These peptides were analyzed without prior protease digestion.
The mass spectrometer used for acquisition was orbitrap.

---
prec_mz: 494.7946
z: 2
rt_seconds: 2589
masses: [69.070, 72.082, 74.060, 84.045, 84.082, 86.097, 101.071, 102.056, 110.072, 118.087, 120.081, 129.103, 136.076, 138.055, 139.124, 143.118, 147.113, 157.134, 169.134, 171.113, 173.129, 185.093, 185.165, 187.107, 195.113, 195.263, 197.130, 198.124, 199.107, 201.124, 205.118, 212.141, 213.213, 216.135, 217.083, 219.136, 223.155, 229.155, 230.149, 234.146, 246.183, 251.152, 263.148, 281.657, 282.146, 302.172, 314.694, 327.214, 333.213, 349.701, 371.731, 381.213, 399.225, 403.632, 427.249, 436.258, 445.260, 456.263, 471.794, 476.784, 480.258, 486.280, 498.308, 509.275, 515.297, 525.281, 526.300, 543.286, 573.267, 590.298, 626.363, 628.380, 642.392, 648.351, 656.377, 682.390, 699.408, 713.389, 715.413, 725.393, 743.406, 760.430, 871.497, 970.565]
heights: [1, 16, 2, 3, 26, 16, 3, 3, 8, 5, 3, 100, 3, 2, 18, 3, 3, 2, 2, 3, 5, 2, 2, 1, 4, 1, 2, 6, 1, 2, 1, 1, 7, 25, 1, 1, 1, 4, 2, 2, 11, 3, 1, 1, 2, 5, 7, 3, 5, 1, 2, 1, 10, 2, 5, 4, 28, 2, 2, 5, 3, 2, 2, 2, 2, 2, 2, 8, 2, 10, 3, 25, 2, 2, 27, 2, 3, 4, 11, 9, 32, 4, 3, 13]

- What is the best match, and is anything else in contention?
  GLRESISKV (high)

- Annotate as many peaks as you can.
  72.082 is immonium V, 84.045 is immonium E-H2O, 84.082 is immonium K-NH3, 86.097 is immonium L/I, 102.056 is immonium E, 118.087 is y1, 143.118 is a2, 171.113 is b2, 229.155 is y2-NH3, 246.183 is y2, 327.214 is b3, 333.213 is y3, 427.249 is b8-H2O 2+, 436.258 is b8 2+, 456.263 is b4, 486.280 is precursor-NH3 2+, 515.297 is a5, 525.281 is b5-H2O, 543.286 is b5, 628.380 is a6, 656.377 is b6, 715.413 is a7, 725.393 is b7-H2O, 743.406 is b7, 871.497 is b8

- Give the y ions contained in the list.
  y1, y2 and y3.

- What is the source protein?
  Importin-9 (IPO9, Q96P70), residues 116 to 124.

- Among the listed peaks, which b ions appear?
  b2, b3, b4, b5, b6, b7 and b8.